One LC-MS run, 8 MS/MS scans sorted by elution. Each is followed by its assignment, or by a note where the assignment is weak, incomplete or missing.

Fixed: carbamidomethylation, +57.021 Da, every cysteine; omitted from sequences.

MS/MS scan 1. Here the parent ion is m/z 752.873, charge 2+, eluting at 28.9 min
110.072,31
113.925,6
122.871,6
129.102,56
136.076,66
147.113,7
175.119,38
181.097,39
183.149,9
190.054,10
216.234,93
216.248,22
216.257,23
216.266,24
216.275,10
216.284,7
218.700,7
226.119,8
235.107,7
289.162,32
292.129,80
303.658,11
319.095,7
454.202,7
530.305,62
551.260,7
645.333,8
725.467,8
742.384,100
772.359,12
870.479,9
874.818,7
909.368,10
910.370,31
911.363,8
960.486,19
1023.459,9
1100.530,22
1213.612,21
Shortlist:
- YQIDDKPN(deam)NQIR (95%)
Peak annotations: {"immonium Y": 136.076, "y1": 175.119, "b2": 292.129, "y4": 530.305, "y5": 645.333, "y6": 742.384, "y7": 870.479, "y9": 1100.530, "y10": 1213.612}

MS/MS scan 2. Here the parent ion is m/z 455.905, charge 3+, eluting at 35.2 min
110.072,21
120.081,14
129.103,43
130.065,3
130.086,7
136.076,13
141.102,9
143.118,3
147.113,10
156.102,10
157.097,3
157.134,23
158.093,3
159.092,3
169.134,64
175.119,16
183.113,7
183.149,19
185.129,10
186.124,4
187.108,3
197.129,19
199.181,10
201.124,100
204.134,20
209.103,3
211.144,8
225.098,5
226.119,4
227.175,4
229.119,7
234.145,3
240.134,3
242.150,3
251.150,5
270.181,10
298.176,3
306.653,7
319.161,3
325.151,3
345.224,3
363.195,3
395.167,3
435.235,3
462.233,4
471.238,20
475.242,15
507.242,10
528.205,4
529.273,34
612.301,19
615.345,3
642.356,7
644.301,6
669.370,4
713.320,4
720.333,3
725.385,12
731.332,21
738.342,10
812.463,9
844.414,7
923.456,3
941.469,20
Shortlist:
- DIPVPLSHSTN(deam)GK (99%)
Peak annotations: {"immonium H": 110.072, "y1-H2O": 129.103, "y1-NH3": 130.086, "y1": 147.113, "y2-H2O": 186.124, "y2-NH3": 187.108, "a2": 201.124, "y2": 204.134, "b2": 229.119, "a3": 298.176, "y3": 319.161, "internal PLSH": 435.235, "y9-H2O^2": 462.233, "y9^2": 471.238, "y5": 507.242, "y6": 644.301, "y7-H2O": 713.320, "y7": 731.332, "y8": 844.414, "y9-H2O": 923.456, "y9": 941.469}

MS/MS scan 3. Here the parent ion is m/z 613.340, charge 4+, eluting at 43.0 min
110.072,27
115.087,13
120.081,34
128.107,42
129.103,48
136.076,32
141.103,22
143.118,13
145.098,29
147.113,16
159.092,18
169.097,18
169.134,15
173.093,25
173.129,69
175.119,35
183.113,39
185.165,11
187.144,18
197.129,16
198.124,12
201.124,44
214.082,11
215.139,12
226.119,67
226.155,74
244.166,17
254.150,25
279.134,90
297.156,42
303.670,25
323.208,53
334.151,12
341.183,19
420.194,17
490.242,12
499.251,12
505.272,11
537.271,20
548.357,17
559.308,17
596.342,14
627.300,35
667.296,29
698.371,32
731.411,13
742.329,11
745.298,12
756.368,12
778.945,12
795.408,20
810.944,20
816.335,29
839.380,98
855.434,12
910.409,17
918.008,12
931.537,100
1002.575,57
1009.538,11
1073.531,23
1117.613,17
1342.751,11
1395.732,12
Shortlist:
- VTASSGITIPKPPKPPDKPLM(ox)PY (85%)
Peak annotations: {"immonium Y": 136.076, "a2": 173.129, "b2-H2O": 183.113, "b2": 201.124, "a3": 244.166, "b3-H2O": 254.150, "y2": 279.134, "internal PKP": 323.208, "b4-H2O": 341.183, "y9-CH4SO^2": 505.272, "y9^2": 537.271, "internal PKPPK": 548.357, "y12^2": 698.371, "y14-CH4SO^2": 778.945, "y14^2": 810.944, "y16^2": 918.008, "y9-CH4SO": 1009.538, "y9": 1073.531, "y12": 1395.732}

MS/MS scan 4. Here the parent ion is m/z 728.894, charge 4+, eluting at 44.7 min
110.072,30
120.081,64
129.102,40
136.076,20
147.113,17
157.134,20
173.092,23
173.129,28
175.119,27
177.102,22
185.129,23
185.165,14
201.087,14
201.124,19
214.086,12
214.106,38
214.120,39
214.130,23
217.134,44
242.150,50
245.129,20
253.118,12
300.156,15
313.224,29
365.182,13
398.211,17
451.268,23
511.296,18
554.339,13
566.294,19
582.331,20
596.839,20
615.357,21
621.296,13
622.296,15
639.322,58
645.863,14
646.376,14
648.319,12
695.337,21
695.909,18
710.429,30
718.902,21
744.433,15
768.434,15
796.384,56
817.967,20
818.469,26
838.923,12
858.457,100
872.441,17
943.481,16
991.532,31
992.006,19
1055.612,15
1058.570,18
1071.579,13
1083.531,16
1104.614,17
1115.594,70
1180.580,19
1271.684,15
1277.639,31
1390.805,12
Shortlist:
- FPPLNLQRPVHHVVPPSTVTEDYLR with an M+1 precursor (99%)
Peak annotations: {"immonium H": 110.072, "immonium F": 120.081, "immonium Y": 136.076, "y1": 175.119, "a2": 217.134, "b2": 245.129, "y3": 451.268, "y4": 566.294, "y11^2": 639.322, "y5": 695.337, "b12^2": 718.902, "b13^2": 768.434, "y6": 796.384, "b14^2": 817.967, "b14^2 M+1": 818.469, "y9": 1083.531, "y19^2": 1115.594, "y10": 1180.580, "y11": 1277.639}

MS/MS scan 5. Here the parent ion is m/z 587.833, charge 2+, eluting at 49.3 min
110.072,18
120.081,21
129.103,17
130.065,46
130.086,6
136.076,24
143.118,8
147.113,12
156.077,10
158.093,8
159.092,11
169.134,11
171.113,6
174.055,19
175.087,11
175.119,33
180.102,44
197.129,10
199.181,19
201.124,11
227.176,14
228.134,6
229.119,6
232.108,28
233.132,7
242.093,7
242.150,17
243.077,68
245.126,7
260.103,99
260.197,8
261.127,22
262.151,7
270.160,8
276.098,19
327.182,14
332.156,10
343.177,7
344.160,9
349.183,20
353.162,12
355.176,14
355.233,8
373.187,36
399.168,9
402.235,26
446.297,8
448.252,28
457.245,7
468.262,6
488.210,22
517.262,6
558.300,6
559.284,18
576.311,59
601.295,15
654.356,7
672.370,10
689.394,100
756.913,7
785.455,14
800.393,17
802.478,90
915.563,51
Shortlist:
- GW(ox)LLLQVSSR (75%)
Peak annotations: {"y1-NH3": 158.093, "immonium W": 159.092, "y1": 175.119, "internal LL-CO": 199.181, "internal LL": 227.176, "internal QV": 228.134, "a2": 232.108, "b2-H2O": 242.093, "internal LQ": 242.150, "y2-NH3": 245.126, "b2": 260.103, "y2": 262.151, "y3-NH3": 332.156, "y3": 349.183, "b3-H2O": 355.176, "internal LLQ": 355.233, "b3": 373.187, "y4": 448.252, "b4-H2O": 468.262, "y5-H2O": 558.300, "y5-NH3": 559.284, "y5": 576.311, "y6-NH3": 672.370, "y6": 689.394, "y7-NH3": 785.455, "y7": 802.478, "y8": 915.563}

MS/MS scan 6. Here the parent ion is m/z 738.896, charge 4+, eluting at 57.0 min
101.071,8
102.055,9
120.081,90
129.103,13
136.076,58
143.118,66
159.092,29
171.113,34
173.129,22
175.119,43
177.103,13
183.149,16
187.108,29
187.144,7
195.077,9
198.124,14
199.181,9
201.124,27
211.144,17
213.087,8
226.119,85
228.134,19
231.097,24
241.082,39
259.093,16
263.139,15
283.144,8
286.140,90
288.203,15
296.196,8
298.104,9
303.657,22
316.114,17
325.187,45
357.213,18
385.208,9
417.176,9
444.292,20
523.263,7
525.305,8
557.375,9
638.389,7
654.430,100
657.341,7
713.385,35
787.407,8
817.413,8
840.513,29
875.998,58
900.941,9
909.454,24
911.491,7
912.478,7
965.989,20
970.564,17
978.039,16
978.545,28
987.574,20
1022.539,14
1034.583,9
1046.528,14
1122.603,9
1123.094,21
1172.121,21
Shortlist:
- GLDVPQVSLIINYDLPNN(deam)RELYIHR (45%)
- GLDVPQVSLIINYDLPN(deam)NRELYIHR (35%)
Peak annotations (first sequence): {"immonium Q": 101.071, "immonium E": 102.055, "immonium Y": 136.076, "a2": 143.118, "b2": 171.113, "y1": 175.119, "b3": 286.140, "internal VPQ": 325.187, "a4": 357.213, "b4": 385.208, "internal PQVSL": 525.305, "internal PQVSLI": 638.389, "y11^2": 713.385, "y14-NH3^2": 900.941, "y14^2": 909.454, "y15^2": 965.989, "y16^2": 1022.539, "y18^2": 1122.603, "y19^2": 1172.121}

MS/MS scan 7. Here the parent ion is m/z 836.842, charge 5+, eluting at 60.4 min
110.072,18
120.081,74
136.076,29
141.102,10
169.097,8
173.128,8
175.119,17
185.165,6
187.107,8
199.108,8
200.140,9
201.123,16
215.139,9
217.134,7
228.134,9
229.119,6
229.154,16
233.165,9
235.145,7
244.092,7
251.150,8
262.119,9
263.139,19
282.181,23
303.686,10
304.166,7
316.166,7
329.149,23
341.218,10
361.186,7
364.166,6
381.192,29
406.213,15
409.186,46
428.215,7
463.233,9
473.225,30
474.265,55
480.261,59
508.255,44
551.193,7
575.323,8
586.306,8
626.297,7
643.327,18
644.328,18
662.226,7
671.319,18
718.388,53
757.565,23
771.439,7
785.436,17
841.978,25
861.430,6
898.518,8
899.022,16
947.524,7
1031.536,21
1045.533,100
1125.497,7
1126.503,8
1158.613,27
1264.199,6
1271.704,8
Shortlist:
- VSLFQNCFELTPAFSQLTARPLHLHIIPTEPFPTTR with an M+1 precursor (85%)
Peak annotations: {"immonium H": 110.072, "immonium F": 120.081, "b2-H2O": 169.097, "y1": 175.119, "b2": 187.107, "b3-H2O": 282.181, "internal PAF": 316.166, "y4": 474.265, "internal NCFE": 551.193, "b5": 575.323, "y6": 718.388, "y25^3": 947.524, "y9": 1045.533, "b9": 1125.497, "b9 M+1": 1126.503, "y10": 1158.613, "y11": 1271.704}

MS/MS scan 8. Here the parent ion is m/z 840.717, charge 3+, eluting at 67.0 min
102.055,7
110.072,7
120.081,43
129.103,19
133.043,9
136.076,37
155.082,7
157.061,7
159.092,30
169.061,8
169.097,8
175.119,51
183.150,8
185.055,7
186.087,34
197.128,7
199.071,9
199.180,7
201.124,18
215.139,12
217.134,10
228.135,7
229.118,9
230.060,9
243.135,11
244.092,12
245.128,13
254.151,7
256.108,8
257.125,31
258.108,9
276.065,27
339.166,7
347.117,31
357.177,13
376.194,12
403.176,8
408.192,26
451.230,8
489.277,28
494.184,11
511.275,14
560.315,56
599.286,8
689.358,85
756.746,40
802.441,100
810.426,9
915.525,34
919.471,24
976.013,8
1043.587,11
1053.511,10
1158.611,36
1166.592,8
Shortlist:
- WCFYSSCEQLDQLIEALNSR with an M+1 precursor (99%)
Peak annotations: {"immonium E": 102.055, "immonium F": 120.081, "immonium C(cam)": 133.043, "immonium Y": 136.076, "immonium W": 159.092, "y1": 175.119, "internal LD-CO": 201.124, "internal IE-CO": 215.139, "internal LN": 228.135, "internal LD": 229.118, "internal IE": 243.135, "internal DQ": 244.092, "internal EQ": 258.108, "b2": 347.117, "internal QLD": 357.177, "y3": 376.194, "y4": 489.277, "b3": 494.184, "y5": 560.315, "y6": 689.358, "y7": 802.441, "y8": 915.525, "y9": 1043.587, "y10": 1158.611}

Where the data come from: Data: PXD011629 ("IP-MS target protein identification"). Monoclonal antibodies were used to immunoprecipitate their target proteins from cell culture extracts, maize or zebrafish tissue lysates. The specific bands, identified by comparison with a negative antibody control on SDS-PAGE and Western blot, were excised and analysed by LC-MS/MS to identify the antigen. Antibody cross-linked to CNBr-activated Sepharose 4B, pull-down from membrane or nuclear extracts; target band excised from Coomassie-stained SDS-PAGE, in-gel digested; LC-MS/MS on Q Exactive or LTQ Orbitrap Velos. Experimental condition: material: SDS-PAGE gel band of immunoprecipitate; treatment: immunoprecipitation with monoclonal antibody; extract: antibody pull-down, in-gel digest. Enzyme: trypsin. The technique used to fragment the peptides was HCD.